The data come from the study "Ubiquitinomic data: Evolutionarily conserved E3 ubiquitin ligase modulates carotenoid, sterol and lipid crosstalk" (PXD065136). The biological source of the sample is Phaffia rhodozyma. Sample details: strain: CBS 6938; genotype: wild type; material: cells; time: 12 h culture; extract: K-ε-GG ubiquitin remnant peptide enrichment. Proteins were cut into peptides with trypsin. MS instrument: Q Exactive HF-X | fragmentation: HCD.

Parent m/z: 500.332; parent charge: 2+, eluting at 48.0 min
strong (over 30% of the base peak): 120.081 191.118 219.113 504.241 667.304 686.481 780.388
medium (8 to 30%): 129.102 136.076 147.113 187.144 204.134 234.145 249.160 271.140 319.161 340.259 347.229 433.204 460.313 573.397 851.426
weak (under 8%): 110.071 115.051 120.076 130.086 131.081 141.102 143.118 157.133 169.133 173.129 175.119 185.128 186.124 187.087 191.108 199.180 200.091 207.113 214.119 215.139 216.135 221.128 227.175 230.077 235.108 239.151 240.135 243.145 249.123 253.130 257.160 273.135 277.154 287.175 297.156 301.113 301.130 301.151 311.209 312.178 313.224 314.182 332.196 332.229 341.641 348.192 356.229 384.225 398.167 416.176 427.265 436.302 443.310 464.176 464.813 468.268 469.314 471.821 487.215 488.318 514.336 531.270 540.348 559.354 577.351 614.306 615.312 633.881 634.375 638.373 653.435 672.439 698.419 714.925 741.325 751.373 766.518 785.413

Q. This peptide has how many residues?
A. The peptide is 8 residues long.

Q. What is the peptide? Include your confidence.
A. AK[GG]LILLSK (confidence 99%)

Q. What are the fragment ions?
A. y1 = 147.113, y2 = 234.145, y3 = 347.229, y4 = 460.313, y5 = 573.397, y6 = 686.481, y7++ = 464.813, b2 = 314.182, b3 = 427.265, b4 = 540.348, b5 = 653.435, b6 = 766.518, y1-H2O = 129.102, y1-NH3 = 130.086, y2-H2O = 216.135, b2-NH3 = 297.156
Apparently also in the isolation window: FALYANDGK (2+), giving y2 = 204.134, b2 = 219.113, y3 = 319.161, b3 = 332.196, y4 = 433.204, y5 = 504.241, y6 = 667.304, y7 = 780.388, y8 = 851.426